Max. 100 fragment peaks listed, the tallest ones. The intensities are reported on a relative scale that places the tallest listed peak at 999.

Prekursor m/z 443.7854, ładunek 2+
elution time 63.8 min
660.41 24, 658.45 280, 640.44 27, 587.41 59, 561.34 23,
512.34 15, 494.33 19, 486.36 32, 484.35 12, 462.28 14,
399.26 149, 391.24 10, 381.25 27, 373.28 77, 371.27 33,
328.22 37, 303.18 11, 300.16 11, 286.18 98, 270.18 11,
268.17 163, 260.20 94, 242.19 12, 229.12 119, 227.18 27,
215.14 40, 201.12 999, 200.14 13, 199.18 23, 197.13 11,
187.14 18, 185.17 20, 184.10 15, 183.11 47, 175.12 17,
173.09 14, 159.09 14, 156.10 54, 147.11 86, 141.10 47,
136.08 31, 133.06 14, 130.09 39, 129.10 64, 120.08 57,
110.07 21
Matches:
- DIATILIK: 99%
Modified residues: none; Molecular formula: C41H75N9O12; Theoretical neutral mass: 885.5535 Da; Error: +3.1 ppm; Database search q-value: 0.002; Residues the ladder does not order: D1-I2
Peak labels: y1-H2O 129.10 | y1-NH3 130.09 | y1 147.11 | internal AT 173.09 | internal TI-CO 187.14 | internal TI-H2O 197.13 | internal IL-CO 199.18 | a2 201.12 | internal TI 215.14 | internal IL 227.18 | b2 229.12 | y2-H2O 242.19 | y2 260.20 | internal IAT-H2O 268.17 | internal IAT 286.18 | b3 300.16 | internal TIL 328.22 | y3 373.28 | internal IATI 399.26 | y4 486.36 | y5 587.41 | y6-H2O 640.44 | y6 658.45

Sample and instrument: The digestion used trypsin. Mass spectrometer: Orbitrap Exploris 480. Fragmentation method: HCD.